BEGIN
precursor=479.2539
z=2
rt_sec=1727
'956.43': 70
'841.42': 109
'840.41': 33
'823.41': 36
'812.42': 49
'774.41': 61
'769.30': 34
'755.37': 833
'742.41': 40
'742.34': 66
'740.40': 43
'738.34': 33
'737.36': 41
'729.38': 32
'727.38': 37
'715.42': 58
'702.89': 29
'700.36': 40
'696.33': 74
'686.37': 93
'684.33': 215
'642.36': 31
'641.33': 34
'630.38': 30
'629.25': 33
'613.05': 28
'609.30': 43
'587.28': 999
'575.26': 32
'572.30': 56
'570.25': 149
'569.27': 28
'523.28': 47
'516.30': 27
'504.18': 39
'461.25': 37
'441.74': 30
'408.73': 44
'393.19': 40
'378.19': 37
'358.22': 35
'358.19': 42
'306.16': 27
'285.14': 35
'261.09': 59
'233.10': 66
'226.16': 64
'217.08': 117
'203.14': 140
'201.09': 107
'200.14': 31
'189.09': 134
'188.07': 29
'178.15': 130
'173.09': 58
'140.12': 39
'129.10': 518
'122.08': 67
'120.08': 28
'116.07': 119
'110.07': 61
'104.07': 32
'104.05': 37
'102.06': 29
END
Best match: KEQSNPALA
Match probability: 0.99
Monoisotopic mass: 956.4927 Da
Source protein: Cyclin-dependent kinase 7 (CDK7, P50613)
Taxon: Homo sapiens
Observed mass: 956.493 Da
Residues whose order the peaks leave open: K1-E2, S4-N5, L8-A9
Ion assignments:
203.14	y2 +LA
572.30	y6
700.36	y7 +Q
587.28	b5
684.33	b6 +P
755.37	b7 +A
378.19	b7++
569.27	b5-H2O
570.25	b5-NH3
285.14	b5-H2O++
737.36	b7-H2O
738.34	b7-NH3
727.38	a7
102.06	imm E

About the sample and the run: Sample from Homo sapiens. The sample: strain: HCT116; material: colon cancer cells. No protease was used to prepare these peptides. Instrument = Orbitrap Fusion Lumos.